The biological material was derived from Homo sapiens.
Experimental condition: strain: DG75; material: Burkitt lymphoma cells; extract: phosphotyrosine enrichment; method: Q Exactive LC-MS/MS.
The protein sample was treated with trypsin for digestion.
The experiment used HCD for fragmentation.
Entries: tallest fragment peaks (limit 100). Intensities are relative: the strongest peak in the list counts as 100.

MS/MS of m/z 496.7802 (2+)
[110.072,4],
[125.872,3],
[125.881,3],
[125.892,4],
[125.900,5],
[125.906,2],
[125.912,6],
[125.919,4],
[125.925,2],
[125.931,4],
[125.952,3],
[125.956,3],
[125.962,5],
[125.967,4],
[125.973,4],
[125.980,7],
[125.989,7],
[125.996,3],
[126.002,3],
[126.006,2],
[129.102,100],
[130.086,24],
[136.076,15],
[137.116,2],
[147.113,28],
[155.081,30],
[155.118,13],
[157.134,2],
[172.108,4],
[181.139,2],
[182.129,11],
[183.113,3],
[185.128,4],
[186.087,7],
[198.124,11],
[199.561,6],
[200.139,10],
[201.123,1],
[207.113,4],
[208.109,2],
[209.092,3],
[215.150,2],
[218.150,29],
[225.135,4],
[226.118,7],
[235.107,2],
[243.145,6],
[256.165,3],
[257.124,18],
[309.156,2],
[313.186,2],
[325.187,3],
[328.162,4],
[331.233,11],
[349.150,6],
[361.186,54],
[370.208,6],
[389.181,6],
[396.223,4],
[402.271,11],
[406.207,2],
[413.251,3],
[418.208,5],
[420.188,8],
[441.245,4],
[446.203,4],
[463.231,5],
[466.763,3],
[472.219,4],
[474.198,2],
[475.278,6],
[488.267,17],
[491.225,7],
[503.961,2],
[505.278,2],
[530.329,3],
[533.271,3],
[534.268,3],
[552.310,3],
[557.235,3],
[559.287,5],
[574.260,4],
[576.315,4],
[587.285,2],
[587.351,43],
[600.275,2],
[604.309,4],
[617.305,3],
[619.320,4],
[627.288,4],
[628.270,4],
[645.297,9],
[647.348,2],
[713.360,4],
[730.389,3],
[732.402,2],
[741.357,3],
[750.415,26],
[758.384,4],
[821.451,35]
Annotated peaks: 129.102: y1-H2O, 130.086: y1-NH3, 136.076: Y immonium, 147.113: y1, 172.108: b1, 200.139: y2-H2O, 201.123: y2-NH3, 215.150: a2, 218.150: y2, 225.135: b2-H2O, 226.118: b2-NH3, 243.145: b2, 256.165: internal ALA, 257.124: internal GQA, 313.186: internal QAL, 331.233: y3, 349.150: internal YGQ, 370.208: internal GQAL, 389.181: b3-NH3, 402.271: y4, 406.207: b3, 420.188: internal AYGQ, 446.203: b4-NH3, 463.231: b4, 488.267: parent-NH3(2+), 530.329: y5, 574.260: b5-NH3, 587.351: y6, 645.297: b6-NH3, 750.415: y7, 758.384: b7-NH3, 821.451: y8
Match: [Carbamyl]-KAYGQALAK
P(correct): 99%
Chemical formula: C44H73N13O13; Theoretical neutral mass: 991.5451 Da; Bond coverage: 8 of 8; Measured neutral mass: 991.546 Da; Order taken from the database: none